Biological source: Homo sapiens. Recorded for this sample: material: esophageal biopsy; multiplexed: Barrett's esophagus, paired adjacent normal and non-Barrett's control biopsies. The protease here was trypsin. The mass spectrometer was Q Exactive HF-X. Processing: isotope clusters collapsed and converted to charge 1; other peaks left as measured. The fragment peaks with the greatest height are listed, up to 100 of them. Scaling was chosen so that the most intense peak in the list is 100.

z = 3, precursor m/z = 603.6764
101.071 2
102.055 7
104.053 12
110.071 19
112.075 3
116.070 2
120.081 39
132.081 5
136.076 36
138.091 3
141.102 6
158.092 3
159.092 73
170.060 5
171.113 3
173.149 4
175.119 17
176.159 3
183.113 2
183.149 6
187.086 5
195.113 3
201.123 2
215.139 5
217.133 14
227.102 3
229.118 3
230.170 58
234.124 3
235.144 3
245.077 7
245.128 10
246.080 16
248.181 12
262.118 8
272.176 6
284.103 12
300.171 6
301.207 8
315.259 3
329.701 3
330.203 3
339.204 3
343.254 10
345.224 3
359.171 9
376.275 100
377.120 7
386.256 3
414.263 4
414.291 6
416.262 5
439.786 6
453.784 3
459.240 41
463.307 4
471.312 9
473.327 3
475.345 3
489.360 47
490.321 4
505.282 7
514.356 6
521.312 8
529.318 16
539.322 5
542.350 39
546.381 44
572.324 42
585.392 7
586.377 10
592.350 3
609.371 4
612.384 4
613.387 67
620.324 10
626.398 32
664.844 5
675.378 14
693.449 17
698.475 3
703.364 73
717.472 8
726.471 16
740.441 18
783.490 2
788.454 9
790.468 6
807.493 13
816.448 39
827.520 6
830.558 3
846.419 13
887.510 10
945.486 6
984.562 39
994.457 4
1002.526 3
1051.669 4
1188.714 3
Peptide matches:
#1 [TMT6plex]-GGDIMLWNFGIK[TMT6plex] - very strong
Mods: a TMT 6/10/11-plex tag on the N-terminus and a TMT 6/10/11-plex tag on K12 | Error: +0.7 ppm | Intensity explained: 49% | Bond coverage: 9 of 11 | Protein: DNA damage-binding protein 2 (DDB2, Q92466) | Protein's organism: Homo sapiens | Residues the ladder does not order: G1-D3
Peaks accounted for:
376.275: y1
489.360: y2
546.381: y3
693.449: y4
807.493: y5
459.240: b3
572.324: b4
703.364: b5
816.448: b6
1002.526: b7
790.468: y5-NH3
788.454: a6
171.113: int(GI)
201.123: int(DI-CO)
229.118: int(DI)
234.124: int(NF-CO)
262.118: int(NF)
272.176: int(LW-CO)
300.171: int(LW)
104.053: imm M
120.081: imm F
159.092: imm W
230.170: intact tag